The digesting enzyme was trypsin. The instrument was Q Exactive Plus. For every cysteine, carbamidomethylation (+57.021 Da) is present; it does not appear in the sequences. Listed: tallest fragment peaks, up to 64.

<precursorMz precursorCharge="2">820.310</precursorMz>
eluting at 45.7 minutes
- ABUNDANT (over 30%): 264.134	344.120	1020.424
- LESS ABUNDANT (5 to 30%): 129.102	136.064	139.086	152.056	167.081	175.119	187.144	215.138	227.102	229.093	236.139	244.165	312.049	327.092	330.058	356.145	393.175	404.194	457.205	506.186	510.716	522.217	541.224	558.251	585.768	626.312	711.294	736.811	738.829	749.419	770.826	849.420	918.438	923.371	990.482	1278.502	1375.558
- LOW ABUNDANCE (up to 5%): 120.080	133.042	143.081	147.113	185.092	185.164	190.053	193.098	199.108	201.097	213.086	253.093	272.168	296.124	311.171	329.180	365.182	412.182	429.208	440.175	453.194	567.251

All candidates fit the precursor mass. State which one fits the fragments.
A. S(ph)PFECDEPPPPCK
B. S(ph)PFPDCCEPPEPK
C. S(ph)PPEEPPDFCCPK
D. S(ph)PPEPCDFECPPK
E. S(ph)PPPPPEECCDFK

Candidate C.

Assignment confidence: firm, 99%
Identified fragments: 120.080 immonium F; 129.102 y1-H2O; 133.042 immonium C(cam); 147.113 y1; 167.081 b2-H3PO4; 185.092 int(PD-CO); 199.108 int(PE-CO); 213.086 int(PD); 227.102 int(PE); 244.165 y2; 264.134 b3-H3PO4; 356.145 int(PEE); 393.175 b4-H3PO4; 404.194 y3; 453.194 int(PPEE); 457.205 int(PPDF); 510.716 y8++; 522.217 b5-H3PO4; 711.294 y5; 736.811 y12++; 923.371 y7; 1020.424 y8; 1278.502 y10; 1375.558 y11